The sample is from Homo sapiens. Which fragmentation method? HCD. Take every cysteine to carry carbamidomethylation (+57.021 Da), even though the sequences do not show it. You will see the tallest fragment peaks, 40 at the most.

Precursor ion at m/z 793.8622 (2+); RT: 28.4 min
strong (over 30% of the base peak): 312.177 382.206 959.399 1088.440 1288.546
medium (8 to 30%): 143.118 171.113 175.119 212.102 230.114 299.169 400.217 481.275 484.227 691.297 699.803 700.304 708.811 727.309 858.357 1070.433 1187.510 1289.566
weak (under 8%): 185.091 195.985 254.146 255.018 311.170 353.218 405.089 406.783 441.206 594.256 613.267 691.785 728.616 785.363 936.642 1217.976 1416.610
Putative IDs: {"AVQTVETMNEGDHR": "99%"}
Theoretical neutral mass: 1585.7155 Da; Precursor error: -3.5 ppm; Bond coverage: 11 of 13; Species: Homo sapiens; Measured neutral mass: 1585.710 Da; Residues the ladder does not order: A1-V2, G11-D12
Explained peaks: 1088.440 [y9], 312.177 [y2], 959.399 [y8], 382.206 [b4-H2O], 1288.546 [y11], 1187.510 [y10], 143.118 [a2], 400.217 [b4], 299.169 [b3], 700.304 [y12-NH3^2+], 481.275 [b5-H2O], 699.803 [y12-H2O^2+], 727.309 [y6], 858.357 [y7], 171.113 [b2], 1070.433 [y9-H2O], 212.102 [QT-H2O internal], 230.114 [QT internal], 708.811 [y12^2+], 484.227 [y4], 175.119 [y1], 1416.610 [y12], 594.256 [y10^2+], 613.267 [y5]